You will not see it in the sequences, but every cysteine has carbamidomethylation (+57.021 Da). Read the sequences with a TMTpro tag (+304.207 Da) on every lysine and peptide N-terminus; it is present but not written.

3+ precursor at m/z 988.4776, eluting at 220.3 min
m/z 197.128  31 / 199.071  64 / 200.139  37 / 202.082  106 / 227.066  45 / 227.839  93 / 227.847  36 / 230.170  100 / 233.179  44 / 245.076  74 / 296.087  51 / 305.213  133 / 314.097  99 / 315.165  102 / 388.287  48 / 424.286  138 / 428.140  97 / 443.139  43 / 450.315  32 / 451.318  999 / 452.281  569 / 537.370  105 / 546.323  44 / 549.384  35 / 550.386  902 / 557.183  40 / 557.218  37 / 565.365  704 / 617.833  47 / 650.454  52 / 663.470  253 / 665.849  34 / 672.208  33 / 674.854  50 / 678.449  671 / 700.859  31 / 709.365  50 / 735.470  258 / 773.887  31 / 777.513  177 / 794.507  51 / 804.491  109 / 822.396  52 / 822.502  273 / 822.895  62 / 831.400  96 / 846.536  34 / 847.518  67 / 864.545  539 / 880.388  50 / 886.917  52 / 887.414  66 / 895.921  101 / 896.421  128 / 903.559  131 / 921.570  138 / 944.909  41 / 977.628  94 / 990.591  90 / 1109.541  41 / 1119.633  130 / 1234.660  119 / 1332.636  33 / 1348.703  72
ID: FIIGSVS[+79.9663]EDNS[+79.9663]EDEISNLVK (near certain, 99%)
Mods: phosphorylation on S7 and phosphorylation on S11
Chemical formula: C110[13C]14H203N25[15N]4O49P2
Error: -0.0 ppm
Matched intensity: 79%
Bond coverage: 13 of 19
From protein: Acetyl-CoA carboxylase 1 (ACACA, Q13085)
Protein positions: 19-38
Order not shown by the fragments: S7-D9, N10-E14
Annotated peaks: 451.318 is y1; 550.386 is y2; 663.470 is y3; 777.513 is y4; 864.545 is y5; 977.628 is y6; 452.281 is b1; 565.365 is b2; 678.449 is b3; 735.470 is b4; 822.502 is b5; 921.570 is b6; 1332.636 is b9; 846.536 is y5-H2O; 847.518 is y5-NH3; 804.491 is b5-H2O; 903.559 is b6-H2O; 990.591 is b7-H3PO4; 1119.633 is b8-H3PO4; 1234.660 is b9-H3PO4; 1348.703 is b10-H3PO4; 424.286 is a1; 537.370 is a2; 650.454 is a3; 794.507 is a5; 202.082 is internal-SN; 227.066 is internal-ED-H2O; 245.076 is internal-ED; 315.165 is internal-ISN; 305.213 is cleaved tag

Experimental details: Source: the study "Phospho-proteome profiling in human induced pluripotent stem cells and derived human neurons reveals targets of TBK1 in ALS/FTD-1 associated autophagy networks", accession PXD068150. This one is from Homo sapiens. Sample conditions: method: TMTpro 18-plex, Orbitrap HCD MS2. Digestion protease: trypsin. MS2 fragmentation method: HCD.